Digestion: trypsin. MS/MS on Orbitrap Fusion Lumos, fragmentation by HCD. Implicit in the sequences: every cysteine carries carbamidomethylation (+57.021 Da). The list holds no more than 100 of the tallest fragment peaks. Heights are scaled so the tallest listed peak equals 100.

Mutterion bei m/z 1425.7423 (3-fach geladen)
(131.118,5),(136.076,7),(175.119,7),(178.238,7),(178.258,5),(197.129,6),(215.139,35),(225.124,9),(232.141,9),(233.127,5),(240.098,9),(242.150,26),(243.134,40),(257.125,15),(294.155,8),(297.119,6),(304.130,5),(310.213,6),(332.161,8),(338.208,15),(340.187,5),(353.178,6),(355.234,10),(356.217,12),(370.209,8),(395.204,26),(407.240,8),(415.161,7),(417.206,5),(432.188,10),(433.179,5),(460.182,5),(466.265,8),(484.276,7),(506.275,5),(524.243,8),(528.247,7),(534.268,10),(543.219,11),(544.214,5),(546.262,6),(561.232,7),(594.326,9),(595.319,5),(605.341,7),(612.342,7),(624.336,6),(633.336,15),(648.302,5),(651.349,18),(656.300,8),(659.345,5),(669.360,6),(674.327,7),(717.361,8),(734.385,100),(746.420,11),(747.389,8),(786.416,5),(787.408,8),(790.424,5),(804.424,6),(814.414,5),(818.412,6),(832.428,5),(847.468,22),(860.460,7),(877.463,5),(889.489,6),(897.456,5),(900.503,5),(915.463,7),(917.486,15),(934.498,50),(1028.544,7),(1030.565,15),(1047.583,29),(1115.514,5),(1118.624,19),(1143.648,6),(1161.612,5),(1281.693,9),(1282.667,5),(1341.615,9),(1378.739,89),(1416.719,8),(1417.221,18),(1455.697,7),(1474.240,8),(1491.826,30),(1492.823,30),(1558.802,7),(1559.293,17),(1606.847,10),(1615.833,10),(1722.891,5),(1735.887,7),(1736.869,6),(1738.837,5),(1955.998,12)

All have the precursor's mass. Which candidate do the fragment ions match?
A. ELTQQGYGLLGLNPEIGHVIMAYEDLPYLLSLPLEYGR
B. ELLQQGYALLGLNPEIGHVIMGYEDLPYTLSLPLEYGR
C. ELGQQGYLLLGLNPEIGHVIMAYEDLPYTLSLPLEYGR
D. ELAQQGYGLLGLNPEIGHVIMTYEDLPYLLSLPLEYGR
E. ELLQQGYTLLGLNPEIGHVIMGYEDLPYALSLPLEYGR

Select E (ELLQQGYTLLGLNPEIGHVIMGYEDLPYALSLPLEYGR). b and y ion matches: 10 for A, 14 for B, 9 for C, 10 for D and 24 for E.

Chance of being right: 99%
Assignments:
- 136.076: Y immonium
- 175.119: y1
- 215.139: a2
- 225.124: b2-H2O
- 232.141: y2
- 242.150: int(LQ)
- 243.134: b2
- 257.125: int(QQ)
- 294.155: int(GHV)
- 332.161: int(PYA)
- 338.208: b3-H2O
- 340.187: int(PEI)
- 355.234: int(LLQ)
- 356.217: b3
- 370.209: int(LQQ)
- 395.204: y3
- 407.240: int(IGHV)
- 466.265: b4-H2O
- 484.276: b4
- 524.243: y4
- 534.268: int(PEIGH)
- 594.326: b5-H2O
- 595.319: b5-NH3
- 612.342: b5
- 633.336: int(PEIGHV)
- 651.349: b6-H2O
- 669.360: b6
- 717.361: y6-NH3
- 734.385: y6
- 746.420: y13++
- 804.424: a7
- 814.414: b7-H2O
- 832.428: b7
- 847.468: y7
- 915.463: b8-H2O
- 917.486: y8-NH3
- 934.498: y8
- 1028.544: b9-H2O
- 1030.565: y9-NH3
- 1047.583: y9
- 1118.624: y10
- 1281.693: y11
- 1378.739: y12
- 1416.719: y25++
- 1417.221: y25++ isotope
- 1491.826: y13
- 1492.823: y13 isotope
- 1558.802: y28++
- 1559.293: y28++ isotope
- 1606.847: y14
- 1735.887: y15
- 1955.998: y17